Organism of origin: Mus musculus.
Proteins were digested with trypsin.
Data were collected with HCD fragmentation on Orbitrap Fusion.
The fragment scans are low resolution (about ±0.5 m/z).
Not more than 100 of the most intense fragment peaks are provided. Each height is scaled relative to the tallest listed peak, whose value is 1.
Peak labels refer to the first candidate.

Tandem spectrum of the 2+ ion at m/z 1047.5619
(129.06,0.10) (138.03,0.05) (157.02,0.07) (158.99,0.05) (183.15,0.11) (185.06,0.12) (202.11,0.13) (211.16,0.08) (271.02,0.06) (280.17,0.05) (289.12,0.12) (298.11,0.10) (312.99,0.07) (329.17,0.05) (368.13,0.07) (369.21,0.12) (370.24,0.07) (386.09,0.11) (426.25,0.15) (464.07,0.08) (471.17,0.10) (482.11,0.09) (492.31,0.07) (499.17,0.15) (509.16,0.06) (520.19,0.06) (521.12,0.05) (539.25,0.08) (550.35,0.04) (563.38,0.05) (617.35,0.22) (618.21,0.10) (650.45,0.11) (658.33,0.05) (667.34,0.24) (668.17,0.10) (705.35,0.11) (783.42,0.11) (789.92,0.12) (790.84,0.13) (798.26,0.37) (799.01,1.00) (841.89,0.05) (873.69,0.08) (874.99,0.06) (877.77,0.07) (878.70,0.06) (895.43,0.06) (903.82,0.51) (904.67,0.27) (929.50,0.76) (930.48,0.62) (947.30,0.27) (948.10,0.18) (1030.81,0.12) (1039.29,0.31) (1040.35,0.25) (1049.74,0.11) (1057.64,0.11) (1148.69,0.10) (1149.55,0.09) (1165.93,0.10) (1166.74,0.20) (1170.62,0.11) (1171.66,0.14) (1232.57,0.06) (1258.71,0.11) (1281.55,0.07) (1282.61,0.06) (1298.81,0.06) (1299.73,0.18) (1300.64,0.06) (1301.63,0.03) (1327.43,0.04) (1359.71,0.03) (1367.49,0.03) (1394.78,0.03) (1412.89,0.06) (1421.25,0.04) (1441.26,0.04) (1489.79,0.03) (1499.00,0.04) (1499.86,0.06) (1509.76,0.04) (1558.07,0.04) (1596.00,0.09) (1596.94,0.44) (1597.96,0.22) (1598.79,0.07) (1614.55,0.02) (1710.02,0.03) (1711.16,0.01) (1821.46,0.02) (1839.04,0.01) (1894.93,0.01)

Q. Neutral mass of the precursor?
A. 2093.109 Da, from (m/z − 1.00728) × 2.

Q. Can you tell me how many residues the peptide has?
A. 20 amino acid residues.

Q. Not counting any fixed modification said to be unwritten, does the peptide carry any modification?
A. No, none to report.

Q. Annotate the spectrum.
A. 520.19: y5; 617.35: y6 +P; 929.50: y9 +PQS; 1057.64: y10 +Q; 1170.62: y11 +L; 1298.81: y12 +Q; 1499.00: y14 +SI; 1596.00: y15 +P; 798.26: y15(2+); 903.82: y17(2+) +PL; 947.30: y18(2+) +S; 202.11: b2 +SN; 289.12: b3 +S; 386.09: b4 +P; 499.17: b5 +L; 129.06: y1-H2O; 1281.55: y12-NH3; 1394.78: y13-NH3; 185.06: b2-NH3; 271.02: b3-H2O; 368.13: b4-H2O; 369.21: b4-NH3; 482.11: b5-NH3; 1148.69: b11-NH3; 471.17: a5; 618.21: y6 isotope; 1149.55: b11-NH3 isotope; 1282.61: y12-NH3 isotope

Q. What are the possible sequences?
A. SNSPLPSIQLQPQSPSASKK
Confidence in the match: 99%

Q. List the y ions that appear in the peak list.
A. y5, y6, y9, y10, y11, y12, y14, y15, y17 and y18.